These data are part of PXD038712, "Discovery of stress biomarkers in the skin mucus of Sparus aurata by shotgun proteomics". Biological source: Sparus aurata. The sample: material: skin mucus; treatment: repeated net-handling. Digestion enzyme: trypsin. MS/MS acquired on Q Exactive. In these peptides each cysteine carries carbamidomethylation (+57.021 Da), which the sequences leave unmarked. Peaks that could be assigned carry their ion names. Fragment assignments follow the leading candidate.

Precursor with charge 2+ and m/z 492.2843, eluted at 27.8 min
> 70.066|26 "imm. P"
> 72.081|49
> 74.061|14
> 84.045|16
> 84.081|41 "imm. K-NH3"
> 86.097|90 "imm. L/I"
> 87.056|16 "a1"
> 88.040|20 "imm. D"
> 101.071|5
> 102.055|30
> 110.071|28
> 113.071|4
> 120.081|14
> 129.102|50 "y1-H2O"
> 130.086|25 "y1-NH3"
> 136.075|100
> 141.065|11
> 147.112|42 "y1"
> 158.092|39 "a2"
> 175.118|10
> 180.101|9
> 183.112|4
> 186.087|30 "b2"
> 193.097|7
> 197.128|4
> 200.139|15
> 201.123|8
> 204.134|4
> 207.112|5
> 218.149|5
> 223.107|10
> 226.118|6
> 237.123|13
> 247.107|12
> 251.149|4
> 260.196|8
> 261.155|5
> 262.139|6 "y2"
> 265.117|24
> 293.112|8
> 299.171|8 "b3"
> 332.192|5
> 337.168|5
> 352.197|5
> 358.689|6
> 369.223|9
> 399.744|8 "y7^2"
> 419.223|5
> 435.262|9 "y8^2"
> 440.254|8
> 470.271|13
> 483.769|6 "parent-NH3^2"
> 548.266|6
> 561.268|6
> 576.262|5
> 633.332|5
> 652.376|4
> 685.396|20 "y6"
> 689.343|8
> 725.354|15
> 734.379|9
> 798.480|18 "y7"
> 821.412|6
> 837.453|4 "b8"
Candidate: NALGRPLDK (prob. 99%)
PTMs: none
Formula: C42H74N14O13
Theoretical neutral mass: 982.5560 Da
Mass error: -2.0 ppm
Explained intensity: 45%
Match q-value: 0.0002
Protein match: Programmed cell death 6-interacting protein (pdcd6ip, A0A671U1Q6)
Position in protein: 51-59
Precursor neutral mass: 982.554 Da